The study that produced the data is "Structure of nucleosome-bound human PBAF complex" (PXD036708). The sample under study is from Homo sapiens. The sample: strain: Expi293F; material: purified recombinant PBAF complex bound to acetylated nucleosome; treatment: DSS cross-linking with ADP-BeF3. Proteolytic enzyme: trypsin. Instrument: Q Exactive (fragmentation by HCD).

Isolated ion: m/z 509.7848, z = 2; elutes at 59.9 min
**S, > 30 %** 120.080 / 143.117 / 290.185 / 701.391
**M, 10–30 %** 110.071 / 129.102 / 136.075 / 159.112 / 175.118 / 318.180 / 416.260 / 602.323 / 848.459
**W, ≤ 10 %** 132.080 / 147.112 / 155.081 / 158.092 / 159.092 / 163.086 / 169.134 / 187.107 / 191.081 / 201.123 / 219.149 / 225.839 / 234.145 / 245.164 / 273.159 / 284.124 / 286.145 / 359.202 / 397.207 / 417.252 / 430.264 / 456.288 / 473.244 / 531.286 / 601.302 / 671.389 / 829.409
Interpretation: [+57.0215]-LFVADLQR, strong, 85%
PTMs: carbamidomethylation on the N-terminus | Chemical formula: C46H75N13O13 | Precursor mass error: -5.6 ppm | Intensity explained: 68% | Backbone bonds with an ion: 6 of 7 | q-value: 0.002 | Protein match: Histone acetyltransferase KAT2A (KAT2A, Q92830) | Location: 792-799 | Order not shown by the fragments: L6-Q7
Explained peaks:
m/z 120.080: F immonium
m/z 143.117: a1
m/z 158.092: y1-NH3
m/z 175.118: y1
m/z 290.185: a2
m/z 318.180: b2
m/z 416.260: y3
m/z 417.252: b3
m/z 531.286: y4
m/z 602.323: y5
m/z 701.391: y6
m/z 848.459: y7